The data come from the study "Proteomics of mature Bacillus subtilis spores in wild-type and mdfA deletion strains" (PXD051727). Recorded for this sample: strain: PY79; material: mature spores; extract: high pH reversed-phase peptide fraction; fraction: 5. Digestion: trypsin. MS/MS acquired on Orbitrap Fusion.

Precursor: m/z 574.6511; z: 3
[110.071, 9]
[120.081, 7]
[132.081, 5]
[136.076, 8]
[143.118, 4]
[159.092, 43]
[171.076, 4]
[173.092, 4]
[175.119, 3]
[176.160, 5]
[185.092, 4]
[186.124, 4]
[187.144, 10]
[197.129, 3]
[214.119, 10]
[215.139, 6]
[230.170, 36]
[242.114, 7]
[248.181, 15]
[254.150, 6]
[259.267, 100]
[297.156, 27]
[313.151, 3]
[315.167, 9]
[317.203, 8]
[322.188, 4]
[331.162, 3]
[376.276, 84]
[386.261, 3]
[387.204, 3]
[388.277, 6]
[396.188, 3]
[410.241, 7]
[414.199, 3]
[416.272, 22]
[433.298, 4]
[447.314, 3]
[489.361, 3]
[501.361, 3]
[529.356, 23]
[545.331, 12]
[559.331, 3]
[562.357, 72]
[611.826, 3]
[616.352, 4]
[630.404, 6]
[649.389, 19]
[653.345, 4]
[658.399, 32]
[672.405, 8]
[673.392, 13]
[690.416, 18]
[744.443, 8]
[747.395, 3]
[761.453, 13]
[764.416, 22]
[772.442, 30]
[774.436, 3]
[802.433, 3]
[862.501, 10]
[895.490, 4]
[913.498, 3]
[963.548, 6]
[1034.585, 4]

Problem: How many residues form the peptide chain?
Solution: 10 residues.

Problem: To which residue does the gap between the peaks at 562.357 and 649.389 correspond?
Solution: The separation is 87.032, consistent with serine (S) at residue mass 87.032.

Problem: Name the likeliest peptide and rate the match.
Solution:
1) [TMT6plex]-SVLENWDSWK[TMT6plex] (prob. 90%)

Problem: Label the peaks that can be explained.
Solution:
* 376.276 = y1 +K[TMT6plex]
* 562.357 = y2 +W
* 649.389 = y3 +S
* 764.416 = y4 +D
* 317.203 = b1 +[TMT6plex]-S
* 416.272 = b2 +V
* 529.356 = b3 +L
* 658.399 = b4 +E
* 772.442 = b5 +N
* 545.331 = y2-17
* 747.395 = y4-17
* 388.277 = a2
* 501.361 = a3
* 630.404 = a4
* 744.443 = a5
* 159.092 = immonium W
* 230.170 = tag ion

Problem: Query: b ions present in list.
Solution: b1, b2, b3, b4 and b5.

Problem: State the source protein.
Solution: Uncharacterized protein YmfJ (ymfJ, O31768), residues 2 to 11.

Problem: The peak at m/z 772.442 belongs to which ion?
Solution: Assignment for m/z 772.442: b5, i.e. the first 5 residues (SVLEN), charge 1+.